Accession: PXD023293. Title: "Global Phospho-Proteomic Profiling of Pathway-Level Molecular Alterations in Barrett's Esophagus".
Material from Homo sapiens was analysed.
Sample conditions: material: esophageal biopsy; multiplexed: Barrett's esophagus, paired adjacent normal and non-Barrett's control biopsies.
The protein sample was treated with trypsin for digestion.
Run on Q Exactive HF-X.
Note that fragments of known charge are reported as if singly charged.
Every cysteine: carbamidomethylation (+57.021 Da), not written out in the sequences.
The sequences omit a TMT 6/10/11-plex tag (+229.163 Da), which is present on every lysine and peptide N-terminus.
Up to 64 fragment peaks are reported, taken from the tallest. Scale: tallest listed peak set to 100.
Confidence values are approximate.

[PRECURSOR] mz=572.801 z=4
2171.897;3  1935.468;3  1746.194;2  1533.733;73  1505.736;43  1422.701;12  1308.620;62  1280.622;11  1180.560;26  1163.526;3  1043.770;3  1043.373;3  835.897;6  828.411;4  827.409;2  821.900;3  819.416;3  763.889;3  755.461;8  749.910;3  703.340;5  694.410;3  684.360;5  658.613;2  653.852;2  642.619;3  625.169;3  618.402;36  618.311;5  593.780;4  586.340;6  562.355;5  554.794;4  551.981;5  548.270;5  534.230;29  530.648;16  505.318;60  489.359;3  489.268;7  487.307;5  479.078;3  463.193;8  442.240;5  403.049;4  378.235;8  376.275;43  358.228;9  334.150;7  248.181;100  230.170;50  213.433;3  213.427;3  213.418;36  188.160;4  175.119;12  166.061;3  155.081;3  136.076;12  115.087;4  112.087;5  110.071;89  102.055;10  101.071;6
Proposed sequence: QMEQYRDQPQHLEK
Match confidence: confident
Modifications: only the fixed ones
Matched intensity: 64%
Bonds covered: 10 of 13
Protein match: Pleckstrin homology domain-containing family A member 7 (PLEKHA7, Q6IQ23)
Location: 732-745
Taxon: Homo sapiens
Precursor neutral mass: 2287.175 Da
Fragment assignments: 110.071 is imm. H | 1533.733 is b10 | 1308.620 is b8 | 505.318 is y2 | 230.170 is intact tag | 1505.736 is a10 | 376.275 is y1 | 618.402 is y3 | 1180.560 is b7 | 136.076 is imm. Y | 1280.622 is a8 | 102.055 is imm. E | 358.228 is b1 | 378.235 is y4^2 | 755.461 is y4 | 489.268 is b2 | 835.897 is b11^2 | 101.071 is imm. Q | 618.311 is b3 | 487.307 is y2-18 | 112.087 is imm. R-17 | 703.340 is b9^2 | 1163.526 is b7-17